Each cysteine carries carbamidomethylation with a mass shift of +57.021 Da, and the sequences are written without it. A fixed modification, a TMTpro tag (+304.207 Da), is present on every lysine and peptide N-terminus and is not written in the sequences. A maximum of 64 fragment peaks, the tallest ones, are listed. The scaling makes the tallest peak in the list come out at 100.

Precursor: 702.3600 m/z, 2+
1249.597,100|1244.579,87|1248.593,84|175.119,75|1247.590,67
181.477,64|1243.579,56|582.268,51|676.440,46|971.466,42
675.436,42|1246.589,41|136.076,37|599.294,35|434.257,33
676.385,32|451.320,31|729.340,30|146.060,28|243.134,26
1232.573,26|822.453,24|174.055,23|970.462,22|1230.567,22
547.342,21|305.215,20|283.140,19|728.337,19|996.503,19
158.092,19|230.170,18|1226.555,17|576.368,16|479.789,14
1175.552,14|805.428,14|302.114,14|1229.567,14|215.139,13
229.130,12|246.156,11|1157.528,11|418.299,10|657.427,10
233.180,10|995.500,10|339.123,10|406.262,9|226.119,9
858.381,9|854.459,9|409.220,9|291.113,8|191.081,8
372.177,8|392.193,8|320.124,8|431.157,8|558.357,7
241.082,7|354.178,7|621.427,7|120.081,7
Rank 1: ELEEW[Trp->Kynurenin]YAR
Match confidence: high
Runners-up: none close
Modifications: oxidation to kynurenine on W5; Molecular formula: C57[13C]7H95N13[15N]2O20; Calculated mass: 1402.7053 Da; Error: +0.1 ppm; Intensity explained: 28%; Bonds covered: 7 of 7; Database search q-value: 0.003; Order not shown by the fragments: none
What each peak is: 136.076 = Y immonium, 158.092 = y1-NH3, 175.119 = y1, 229.130 = y2-NH3, 246.156 = y2, 305.215 = whole tag, 372.177 = internal LEE, 392.193 = y3-NH3, 406.262 = a1, 409.220 = y3, 434.257 = b1, 547.342 = b2, 582.268 = y4-NH3, 599.294 = y4, 676.385 = b3, 728.337 = y5, 805.428 = b4, 970.462 = y7, 995.500 = b5

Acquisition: The study's record names Homo sapiens and Mus musculus. Sample details: run type: fraction series; material: hippocampus; tmt channels: wild type and Crbn knockout mice (4 each); fraction: 10. The proteins were cleaved with trypsin. Acquisition: HCD on Orbitrap Eclipse.